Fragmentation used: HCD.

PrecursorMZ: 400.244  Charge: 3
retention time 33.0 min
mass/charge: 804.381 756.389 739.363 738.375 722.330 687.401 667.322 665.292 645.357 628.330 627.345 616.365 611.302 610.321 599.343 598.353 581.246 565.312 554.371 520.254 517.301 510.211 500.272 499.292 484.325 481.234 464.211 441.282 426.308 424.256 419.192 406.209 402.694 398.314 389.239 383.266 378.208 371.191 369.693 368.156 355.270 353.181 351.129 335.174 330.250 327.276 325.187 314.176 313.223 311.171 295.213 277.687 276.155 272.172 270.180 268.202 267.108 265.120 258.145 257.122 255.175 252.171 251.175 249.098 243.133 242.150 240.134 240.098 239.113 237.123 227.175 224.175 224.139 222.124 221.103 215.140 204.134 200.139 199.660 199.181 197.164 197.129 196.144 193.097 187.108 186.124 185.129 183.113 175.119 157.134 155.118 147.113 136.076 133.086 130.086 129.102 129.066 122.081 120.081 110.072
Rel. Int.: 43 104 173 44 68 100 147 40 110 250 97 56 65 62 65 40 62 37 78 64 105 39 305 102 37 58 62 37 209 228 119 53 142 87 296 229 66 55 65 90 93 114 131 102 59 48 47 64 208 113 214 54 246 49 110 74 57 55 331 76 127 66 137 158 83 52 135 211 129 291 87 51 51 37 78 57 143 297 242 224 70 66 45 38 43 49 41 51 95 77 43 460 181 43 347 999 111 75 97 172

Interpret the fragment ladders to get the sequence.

The precursor is at m/z 400.244, its charge is 3+, and its neutral mass is 1197.710 Da.

The y ions, taken from the C-terminus, build up from water plus a proton (19.018):
y1 147.113: +128.095 = K
y2 276.155: +129.042 = E
y3 389.239: +113.084 = L/I
y4 517.301: +128.062 = Q
y5 645.357: +128.056 = Q
From the last y ion to the whole peptide (MH+): 553.36 = residues left unassigned

b ions in order from the N-terminus, measured from a proton (1.007):
b2 200.139: +199.132 = a gap (could be A + K, in either order)
b3 313.223: +113.084 = L/I
b4 426.308: +113.085 = L/I
b5 554.371: +128.063 = Q

These steps get as far as <gap 199.132>LLQQQLEK, leaving the gaps open. Any L could be I.

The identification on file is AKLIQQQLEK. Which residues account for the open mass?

Gap 199.132 -> AK (199.132)
The peptide's calculated mass is 1197.708 Da.

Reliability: 0.99
Annotation: 147.113 is y1 | 276.155 is y2 | 389.239 is y3 | 517.301 is y4 | 645.357 is y5 | 200.139 is b2 | 313.223 is b3 | 426.308 is b4 | 554.371 is b5 | 277.687 is b5++ | 129.102 is y1-H2O | 130.086 is y1-NH3 | 258.145 is y2-H2O | 499.292 is y4-H2O | 500.272 is y4-NH3 | 627.345 is y5-H2O | 628.330 is y5-NH3 | 314.176 is y5-H2O++ | 756.389 is y6-NH3 | 378.208 is y6-H2O++ | 183.113 is b2-NH3 | 295.213 is b3-H2O | 398.314 is a4 | 353.181 is internal QLE-H2O | 355.270 is internal KLI | 371.191 is internal QLE